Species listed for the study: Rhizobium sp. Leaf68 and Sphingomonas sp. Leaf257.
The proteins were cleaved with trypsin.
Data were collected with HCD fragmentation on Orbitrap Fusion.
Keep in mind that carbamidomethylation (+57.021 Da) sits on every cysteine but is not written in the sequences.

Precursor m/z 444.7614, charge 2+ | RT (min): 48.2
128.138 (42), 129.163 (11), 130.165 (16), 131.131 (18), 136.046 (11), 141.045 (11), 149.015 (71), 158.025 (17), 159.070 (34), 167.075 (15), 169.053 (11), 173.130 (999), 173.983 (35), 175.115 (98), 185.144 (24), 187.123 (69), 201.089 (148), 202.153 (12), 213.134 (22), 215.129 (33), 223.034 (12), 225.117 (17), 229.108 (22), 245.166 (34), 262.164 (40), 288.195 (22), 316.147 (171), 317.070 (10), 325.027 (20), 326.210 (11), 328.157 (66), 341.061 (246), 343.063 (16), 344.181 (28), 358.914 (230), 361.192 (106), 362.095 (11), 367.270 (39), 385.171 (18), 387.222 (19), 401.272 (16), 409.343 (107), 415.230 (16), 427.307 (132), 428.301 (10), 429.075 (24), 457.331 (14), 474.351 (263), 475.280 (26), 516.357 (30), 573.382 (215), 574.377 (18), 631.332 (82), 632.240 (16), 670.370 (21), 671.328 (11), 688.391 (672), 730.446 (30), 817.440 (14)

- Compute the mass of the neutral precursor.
  Using (m/z − 1.00728) × 2, the mass is 887.508 Da.

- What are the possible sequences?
  SIDVLVSR, 99%

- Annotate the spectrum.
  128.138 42 unassigned
129.163 11 unassigned
130.165 16 unassigned
131.131 18 unassigned
136.046 11 unassigned
141.045 11 unassigned
149.015 71 unassigned
158.025 17 unassigned
159.070 34 unassigned
167.075 15 unassigned
169.053 11 unassigned
173.130 999 a2
173.983 35 unassigned
175.115 98 y1
185.144 24 unassigned
187.123 69 unassigned
201.089 148 unassigned
202.153 12 unassigned
213.134 22 unassigned
215.129 33 unassigned
223.034 12 unassigned
225.117 17 unassigned
229.108 22 unassigned
245.166 34 unassigned
262.164 40 unassigned
288.195 22 unassigned
316.147 171 b3
317.070 10 unassigned
325.027 20 unassigned
326.210 11 unassigned
328.157 66 unassigned
341.061 246 unassigned
343.063 16 unassigned
344.181 28 y3-NH3
358.914 230 unassigned
361.192 106 unassigned
362.095 11 unassigned
367.270 39 unassigned
385.171 18 unassigned
387.222 19 a4
401.272 16 unassigned
409.343 107 unassigned
415.230 16 b4
427.307 132 unassigned
428.301 10 unassigned
429.075 24 unassigned
457.331 14 unassigned
474.351 263 unassigned
475.280 26 unassigned
516.357 30 unassigned
573.382 215 y5
574.377 18 y5 13C
631.332 82 unassigned
632.240 16 unassigned
670.370 21 y6-H2O
671.328 11 unassigned
688.391 672 y6
730.446 30 unassigned
817.440 14 unassigned

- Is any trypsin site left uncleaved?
  The peptide contains none.

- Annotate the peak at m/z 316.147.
  The ion observed at m/z 316.147 is b3. It represents the first 3 residues (SID), charge 1+.

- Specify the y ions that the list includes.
  y1, y5 and y6.

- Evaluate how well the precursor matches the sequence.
  The calculated m/z is 444.7611, so the error is +0.7 ppm.